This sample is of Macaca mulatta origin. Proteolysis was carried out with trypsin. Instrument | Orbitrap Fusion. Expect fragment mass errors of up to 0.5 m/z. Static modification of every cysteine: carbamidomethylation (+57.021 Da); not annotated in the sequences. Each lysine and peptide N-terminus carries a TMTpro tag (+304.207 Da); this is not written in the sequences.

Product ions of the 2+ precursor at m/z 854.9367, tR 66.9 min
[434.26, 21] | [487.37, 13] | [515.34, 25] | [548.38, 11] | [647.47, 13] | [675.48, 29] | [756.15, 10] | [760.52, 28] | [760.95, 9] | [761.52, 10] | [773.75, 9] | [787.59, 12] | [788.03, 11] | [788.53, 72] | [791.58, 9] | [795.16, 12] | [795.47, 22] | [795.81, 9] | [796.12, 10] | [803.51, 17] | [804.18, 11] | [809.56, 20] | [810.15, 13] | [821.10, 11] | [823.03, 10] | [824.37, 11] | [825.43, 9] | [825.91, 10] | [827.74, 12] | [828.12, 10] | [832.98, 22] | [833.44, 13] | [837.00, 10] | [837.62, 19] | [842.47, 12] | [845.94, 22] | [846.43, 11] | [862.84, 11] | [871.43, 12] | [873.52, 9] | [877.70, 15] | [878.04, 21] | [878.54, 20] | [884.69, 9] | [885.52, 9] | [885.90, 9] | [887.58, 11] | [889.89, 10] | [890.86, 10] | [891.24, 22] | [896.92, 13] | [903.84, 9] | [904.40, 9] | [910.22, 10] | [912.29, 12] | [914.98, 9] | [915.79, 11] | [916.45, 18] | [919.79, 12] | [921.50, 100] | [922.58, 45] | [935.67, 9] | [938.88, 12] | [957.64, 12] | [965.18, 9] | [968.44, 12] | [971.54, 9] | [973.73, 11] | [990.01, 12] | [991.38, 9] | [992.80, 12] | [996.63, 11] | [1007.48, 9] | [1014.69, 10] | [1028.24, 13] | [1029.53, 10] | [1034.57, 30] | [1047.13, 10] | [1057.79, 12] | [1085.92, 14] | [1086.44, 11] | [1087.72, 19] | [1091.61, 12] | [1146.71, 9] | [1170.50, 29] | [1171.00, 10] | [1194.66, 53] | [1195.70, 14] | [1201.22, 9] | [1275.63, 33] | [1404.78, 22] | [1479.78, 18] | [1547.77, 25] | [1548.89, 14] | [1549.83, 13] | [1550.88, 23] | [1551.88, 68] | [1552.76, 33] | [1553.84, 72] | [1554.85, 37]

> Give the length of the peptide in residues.
A total of 12 residues.

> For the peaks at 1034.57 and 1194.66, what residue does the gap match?
With a residue mass of 160.03, cysteine (C) with carbamidomethylation matches the gap of 160.09.

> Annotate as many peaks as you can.
  921.50 y8
  788.53 b4
  1194.66 y10
  922.58 y8 13C
  1275.63 b8
  1034.57 y9
  675.48 b3
  760.52 a4
  515.34 b2
  845.94 parent-18^2
  434.26 y4
  1195.70 y10 13C
  647.47 a3
  487.37 a2
  824.37 y7
  904.40 y8-17
  1146.71 b7

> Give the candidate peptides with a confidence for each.
PICLPCTEGTTR (0.99)